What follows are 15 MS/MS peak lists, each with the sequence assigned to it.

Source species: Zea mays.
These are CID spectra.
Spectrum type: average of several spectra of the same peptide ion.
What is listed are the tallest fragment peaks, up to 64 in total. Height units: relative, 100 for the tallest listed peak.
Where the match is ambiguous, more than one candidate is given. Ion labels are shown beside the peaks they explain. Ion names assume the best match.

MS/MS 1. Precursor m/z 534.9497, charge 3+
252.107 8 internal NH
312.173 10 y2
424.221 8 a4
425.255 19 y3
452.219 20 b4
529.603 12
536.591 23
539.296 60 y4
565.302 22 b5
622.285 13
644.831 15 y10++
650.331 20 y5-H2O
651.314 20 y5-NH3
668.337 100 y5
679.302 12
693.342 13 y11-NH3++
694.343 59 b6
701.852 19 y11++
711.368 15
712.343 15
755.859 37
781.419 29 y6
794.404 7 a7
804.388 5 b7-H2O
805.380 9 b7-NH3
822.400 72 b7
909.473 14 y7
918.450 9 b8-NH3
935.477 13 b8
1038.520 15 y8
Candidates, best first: {"SINHIEQIENLHR": "near certain"}
Intensity explained: 82%; Bond coverage: 10 of 12; Order taken from the database: S1-I2, H12-R13

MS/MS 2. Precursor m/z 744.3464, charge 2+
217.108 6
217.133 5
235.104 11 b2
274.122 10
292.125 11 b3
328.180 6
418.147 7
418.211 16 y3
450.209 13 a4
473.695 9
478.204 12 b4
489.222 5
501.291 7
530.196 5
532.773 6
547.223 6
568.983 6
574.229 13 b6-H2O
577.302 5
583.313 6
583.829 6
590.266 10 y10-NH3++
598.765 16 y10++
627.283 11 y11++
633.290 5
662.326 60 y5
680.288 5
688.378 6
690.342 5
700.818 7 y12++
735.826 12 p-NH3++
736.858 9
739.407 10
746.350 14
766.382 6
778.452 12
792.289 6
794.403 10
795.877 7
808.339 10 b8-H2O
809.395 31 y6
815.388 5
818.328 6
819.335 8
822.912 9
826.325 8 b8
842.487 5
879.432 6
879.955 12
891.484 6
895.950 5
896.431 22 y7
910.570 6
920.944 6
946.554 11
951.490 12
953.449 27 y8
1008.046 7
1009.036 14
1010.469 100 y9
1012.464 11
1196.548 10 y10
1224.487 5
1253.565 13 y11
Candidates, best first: {"SFGWGGSFPFGWR": "near certain"}
Intensity explained: 56%; Bond coverage: 9 of 12; Order taken from the database: P9-F10, G11-R13

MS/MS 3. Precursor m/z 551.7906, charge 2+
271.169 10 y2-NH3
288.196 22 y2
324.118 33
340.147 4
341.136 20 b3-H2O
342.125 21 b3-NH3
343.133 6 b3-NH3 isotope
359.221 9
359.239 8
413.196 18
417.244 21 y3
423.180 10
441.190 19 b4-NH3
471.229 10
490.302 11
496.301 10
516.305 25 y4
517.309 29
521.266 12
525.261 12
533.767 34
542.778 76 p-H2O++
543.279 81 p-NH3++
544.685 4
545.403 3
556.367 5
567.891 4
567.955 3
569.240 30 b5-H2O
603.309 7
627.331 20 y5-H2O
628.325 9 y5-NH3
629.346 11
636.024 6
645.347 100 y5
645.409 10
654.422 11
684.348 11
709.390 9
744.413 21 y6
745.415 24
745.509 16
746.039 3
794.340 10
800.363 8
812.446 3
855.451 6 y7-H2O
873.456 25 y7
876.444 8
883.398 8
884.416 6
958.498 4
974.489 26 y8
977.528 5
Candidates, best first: {"QTEVEVELR": "near certain"}
Intensity explained: 59%; Bond coverage: 7 of 8; Order taken from the database: L8-R9

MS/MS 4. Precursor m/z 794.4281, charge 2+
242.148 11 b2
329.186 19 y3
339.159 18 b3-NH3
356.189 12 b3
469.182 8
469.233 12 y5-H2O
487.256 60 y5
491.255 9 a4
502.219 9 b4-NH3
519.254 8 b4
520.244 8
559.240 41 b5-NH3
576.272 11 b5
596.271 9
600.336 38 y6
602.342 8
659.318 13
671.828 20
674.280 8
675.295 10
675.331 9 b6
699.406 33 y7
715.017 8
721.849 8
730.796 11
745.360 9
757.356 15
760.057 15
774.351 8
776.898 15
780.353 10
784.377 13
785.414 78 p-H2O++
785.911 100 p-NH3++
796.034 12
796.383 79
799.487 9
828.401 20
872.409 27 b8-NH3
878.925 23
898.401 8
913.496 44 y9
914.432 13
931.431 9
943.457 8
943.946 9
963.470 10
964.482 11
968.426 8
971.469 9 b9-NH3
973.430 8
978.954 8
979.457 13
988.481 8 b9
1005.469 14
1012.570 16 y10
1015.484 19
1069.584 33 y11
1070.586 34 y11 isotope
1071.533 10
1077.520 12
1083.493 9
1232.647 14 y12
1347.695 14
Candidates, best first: {"QLNYGVDVVIGTPGR": "near certain"}
Intensity explained: 56%; Bond coverage: 9 of 14; Order taken from the database: Q1-L2, D7-V8, G11-T12, P13-R15

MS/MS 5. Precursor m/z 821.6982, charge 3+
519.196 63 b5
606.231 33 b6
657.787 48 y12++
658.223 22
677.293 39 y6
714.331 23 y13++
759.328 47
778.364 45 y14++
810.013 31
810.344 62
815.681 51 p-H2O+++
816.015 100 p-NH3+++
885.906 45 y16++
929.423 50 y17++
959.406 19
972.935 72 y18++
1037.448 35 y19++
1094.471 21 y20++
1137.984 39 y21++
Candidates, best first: {"TSSNESSSQQIENLGSHPASC[Carbamidomethyl]SR": "very likely"}
Intensity explained: 79%; Bond coverage: 10 of 22; Order taken from the database: T1-S2, S8-Q9, E12-H17, P18-R23

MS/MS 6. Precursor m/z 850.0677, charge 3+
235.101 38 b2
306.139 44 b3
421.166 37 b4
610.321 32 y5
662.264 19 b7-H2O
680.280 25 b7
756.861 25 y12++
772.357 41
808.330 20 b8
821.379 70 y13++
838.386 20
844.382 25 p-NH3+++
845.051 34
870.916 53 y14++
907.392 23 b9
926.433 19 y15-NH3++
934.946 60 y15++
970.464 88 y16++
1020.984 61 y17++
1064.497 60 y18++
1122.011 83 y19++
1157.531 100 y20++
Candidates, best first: {"SFADSTAQVEQNSQWMKPHTQK": "very likely"}
Intensity explained: 90%; Bond coverage: 10 of 21; Order taken from the database: S1-F2, Q11-K17, P18-K22

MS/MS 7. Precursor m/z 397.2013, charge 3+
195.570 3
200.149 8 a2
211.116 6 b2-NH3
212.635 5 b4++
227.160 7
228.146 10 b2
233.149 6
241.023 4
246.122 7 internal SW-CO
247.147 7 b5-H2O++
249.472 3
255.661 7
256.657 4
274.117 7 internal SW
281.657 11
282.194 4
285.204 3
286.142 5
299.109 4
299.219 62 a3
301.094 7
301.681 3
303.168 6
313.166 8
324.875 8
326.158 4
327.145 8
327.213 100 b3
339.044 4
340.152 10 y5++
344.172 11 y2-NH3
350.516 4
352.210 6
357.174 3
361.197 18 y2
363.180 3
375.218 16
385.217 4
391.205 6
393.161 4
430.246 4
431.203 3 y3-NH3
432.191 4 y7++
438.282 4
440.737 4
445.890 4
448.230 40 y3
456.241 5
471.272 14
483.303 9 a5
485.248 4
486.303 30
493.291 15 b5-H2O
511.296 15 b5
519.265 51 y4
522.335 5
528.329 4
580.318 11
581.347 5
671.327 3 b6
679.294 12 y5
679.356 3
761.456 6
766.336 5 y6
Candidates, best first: {"RAVPSC[Carbamidomethyl]ASWR": "near certain"}
Intensity explained: 61%; Bond coverage: 7 of 9; Order taken from the database: R1-A2, W9-R10

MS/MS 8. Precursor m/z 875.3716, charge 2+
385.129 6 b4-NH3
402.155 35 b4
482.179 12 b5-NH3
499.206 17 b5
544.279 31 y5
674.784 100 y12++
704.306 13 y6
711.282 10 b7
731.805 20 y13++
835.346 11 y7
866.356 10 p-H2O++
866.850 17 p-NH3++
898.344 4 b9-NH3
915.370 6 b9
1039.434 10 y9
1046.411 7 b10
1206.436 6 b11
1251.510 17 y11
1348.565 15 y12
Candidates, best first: {"TGENPPDGFMC[Carbamidomethyl]PGGWK": "very likely"}
Intensity explained: 100%; Bond coverage: 7 of 15; Order taken from the database: T1-E3, P6-D7, G8-F9, P12-K16

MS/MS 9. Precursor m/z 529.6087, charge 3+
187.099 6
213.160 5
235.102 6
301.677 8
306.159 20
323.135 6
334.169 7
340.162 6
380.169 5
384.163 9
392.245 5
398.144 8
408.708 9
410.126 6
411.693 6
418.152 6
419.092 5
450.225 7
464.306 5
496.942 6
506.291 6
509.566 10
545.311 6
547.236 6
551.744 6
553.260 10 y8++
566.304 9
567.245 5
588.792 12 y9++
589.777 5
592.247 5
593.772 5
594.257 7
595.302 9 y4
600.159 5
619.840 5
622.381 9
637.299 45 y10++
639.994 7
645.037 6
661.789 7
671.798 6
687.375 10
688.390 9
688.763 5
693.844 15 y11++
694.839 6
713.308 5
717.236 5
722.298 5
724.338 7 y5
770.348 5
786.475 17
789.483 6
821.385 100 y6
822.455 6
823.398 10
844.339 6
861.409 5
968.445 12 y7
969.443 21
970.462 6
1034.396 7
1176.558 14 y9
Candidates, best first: {"SLLPAHFPESFWR": "near certain"}
Intensity explained: 36%; Bond coverage: 8 of 12; Order taken from the database: S1-L2, S10-R13

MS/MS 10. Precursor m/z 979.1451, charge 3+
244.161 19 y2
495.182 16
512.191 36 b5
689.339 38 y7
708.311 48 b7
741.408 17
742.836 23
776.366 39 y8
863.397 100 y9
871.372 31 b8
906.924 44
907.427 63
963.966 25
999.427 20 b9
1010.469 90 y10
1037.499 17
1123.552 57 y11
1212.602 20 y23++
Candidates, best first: {"SSSYSPVYQSVDALTNILFSSGTTGEPK": "very likely"}
Intensity explained: 71%; Bond coverage: 10 of 27; Order taken from the database: S1-S5, P6-V7, S10-I17, G22-E26, P27-K28

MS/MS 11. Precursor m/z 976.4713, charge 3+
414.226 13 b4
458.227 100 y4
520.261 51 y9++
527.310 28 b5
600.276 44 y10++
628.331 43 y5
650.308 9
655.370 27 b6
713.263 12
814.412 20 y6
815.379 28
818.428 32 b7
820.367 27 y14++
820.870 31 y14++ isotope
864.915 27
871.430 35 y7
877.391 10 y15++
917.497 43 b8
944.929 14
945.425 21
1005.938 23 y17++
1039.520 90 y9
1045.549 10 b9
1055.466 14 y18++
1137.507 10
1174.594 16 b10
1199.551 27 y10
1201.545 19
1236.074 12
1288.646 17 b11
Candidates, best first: {"TLQALQYVQENPDEVC[Carbamidomethyl]PAGWK[Acetyl]PGER": "near certain"}
Intensity explained: 82%; Bond coverage: 14 of 24; Order taken from the database: T1-A4, P12-V15, P17-A18, P22-R25

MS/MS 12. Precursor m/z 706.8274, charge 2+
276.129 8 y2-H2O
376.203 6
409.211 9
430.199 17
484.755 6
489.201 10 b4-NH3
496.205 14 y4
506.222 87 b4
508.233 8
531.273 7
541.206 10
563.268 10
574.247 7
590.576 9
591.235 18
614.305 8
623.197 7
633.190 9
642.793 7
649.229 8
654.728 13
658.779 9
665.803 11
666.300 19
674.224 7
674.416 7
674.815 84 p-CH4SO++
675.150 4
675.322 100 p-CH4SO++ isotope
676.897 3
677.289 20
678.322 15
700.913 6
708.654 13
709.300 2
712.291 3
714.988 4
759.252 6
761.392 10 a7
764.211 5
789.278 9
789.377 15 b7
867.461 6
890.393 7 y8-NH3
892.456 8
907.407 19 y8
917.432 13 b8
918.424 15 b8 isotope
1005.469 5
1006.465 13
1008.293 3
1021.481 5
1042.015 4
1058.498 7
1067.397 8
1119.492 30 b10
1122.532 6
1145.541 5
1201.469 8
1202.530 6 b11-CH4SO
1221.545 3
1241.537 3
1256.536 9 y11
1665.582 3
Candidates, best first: {"RFSDPSVQSDM[Oxidation]K": "very likely"}
Intensity explained: 53%; Bond coverage: 5 of 11; Order taken from the database: F2-D4, P5-V7, S9-D10, M11-K12

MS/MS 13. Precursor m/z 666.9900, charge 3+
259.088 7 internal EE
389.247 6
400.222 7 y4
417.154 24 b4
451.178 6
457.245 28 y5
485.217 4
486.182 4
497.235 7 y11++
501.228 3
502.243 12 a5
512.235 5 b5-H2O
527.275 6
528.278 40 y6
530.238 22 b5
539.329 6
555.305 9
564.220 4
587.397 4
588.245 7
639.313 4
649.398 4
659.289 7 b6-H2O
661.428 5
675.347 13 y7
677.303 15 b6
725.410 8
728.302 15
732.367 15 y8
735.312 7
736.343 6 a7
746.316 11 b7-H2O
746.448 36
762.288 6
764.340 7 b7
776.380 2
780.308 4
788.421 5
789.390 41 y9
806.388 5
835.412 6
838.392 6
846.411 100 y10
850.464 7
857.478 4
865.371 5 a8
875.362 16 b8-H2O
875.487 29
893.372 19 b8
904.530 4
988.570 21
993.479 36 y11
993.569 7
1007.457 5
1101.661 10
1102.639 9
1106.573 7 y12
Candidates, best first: {"SAEEIFSEIFGGGFAGAGPR": "near certain"}
Intensity explained: 62%; Bond coverage: 13 of 19; Order taken from the database: S1-E4, A17-R20

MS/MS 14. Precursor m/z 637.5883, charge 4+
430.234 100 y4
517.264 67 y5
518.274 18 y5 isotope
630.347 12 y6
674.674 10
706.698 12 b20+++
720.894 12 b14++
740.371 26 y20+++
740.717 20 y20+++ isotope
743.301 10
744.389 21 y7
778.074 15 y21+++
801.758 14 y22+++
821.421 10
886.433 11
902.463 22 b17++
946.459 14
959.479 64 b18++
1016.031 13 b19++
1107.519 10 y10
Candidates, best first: {"SGALVVIHGDLIHQSFENLSPASR": "very likely"}
Intensity explained: 89%; Bond coverage: 8 of 23; Order taken from the database: S1-G2, V5-Q14, S15-E17, P21-R24

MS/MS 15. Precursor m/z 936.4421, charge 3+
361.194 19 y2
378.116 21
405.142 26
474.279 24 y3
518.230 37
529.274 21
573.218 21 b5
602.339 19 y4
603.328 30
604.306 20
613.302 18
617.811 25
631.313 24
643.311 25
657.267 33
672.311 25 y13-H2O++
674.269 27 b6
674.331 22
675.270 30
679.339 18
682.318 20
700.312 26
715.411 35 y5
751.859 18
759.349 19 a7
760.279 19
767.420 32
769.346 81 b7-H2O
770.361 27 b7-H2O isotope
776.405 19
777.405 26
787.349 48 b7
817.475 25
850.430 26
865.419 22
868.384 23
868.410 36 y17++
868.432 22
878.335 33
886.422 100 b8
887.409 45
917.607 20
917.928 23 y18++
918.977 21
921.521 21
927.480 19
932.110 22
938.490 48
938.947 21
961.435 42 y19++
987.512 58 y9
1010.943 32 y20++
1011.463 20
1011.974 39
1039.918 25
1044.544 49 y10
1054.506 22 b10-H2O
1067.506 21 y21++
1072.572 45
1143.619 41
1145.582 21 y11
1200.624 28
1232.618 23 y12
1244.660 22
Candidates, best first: {"SSDPWTIVSVSDDGESTGGGGTLQIWR": "near certain"}
Intensity explained: 41%; Bond coverage: 14 of 26; Order taken from the database: S1-W5, S11-E15, G19-T22, W26-R27